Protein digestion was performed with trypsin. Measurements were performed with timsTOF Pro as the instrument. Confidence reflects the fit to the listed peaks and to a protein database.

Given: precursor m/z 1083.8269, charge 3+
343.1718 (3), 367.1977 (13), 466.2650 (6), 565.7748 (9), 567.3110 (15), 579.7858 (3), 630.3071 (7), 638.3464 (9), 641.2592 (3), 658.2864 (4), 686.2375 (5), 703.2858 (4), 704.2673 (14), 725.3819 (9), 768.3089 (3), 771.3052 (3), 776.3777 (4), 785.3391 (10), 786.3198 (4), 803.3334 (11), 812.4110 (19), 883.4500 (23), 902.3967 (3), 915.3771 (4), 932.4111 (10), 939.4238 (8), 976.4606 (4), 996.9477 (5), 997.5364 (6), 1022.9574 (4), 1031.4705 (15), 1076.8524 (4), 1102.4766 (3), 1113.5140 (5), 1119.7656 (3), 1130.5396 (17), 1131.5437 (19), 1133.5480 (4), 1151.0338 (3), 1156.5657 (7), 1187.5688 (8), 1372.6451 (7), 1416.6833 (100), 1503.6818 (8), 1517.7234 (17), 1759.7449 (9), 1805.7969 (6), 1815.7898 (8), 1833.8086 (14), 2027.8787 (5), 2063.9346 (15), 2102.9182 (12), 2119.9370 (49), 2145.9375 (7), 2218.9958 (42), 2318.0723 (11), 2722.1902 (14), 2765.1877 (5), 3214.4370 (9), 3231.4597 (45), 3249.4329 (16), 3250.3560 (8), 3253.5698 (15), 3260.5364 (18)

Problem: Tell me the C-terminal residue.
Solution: K, lysine.

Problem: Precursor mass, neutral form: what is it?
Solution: 3248.459 Da, from (m/z − 1.00728) × 3.

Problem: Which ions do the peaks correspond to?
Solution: y3 (367.1977); y4 (466.2650); y5 (567.3110); y6 (638.3464); y7 (725.3819); b8-NH3 (768.3089); b8 (785.3391); y8 (812.4110); y9 (883.4500); b9-NH3 (915.3771); b9 (932.4111); y17²⁺ (939.4238); y19-H2O²⁺ (1022.9574); b10 (1031.4705); b11-NH3 (1113.5140); b11 (1130.5396); b11 isotope (1131.5437); y22-NH3²⁺ (1151.0338); y11 (1156.5657); b12 (1187.5688); b14 (1372.6451); y13 (1416.6833); b15 (1503.6818); y14 (1517.7234); a18 (1805.7969); b18-H2O (1815.7898); b18 (1833.8086); y20-NH3 (2102.9182); y20 (2119.9370); y21 (2218.9958); y22 (2318.0723)

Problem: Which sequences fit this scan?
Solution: QLDAGGDQFVVGANMNDTPYC(+57.02)LASSATVGYK (0.98)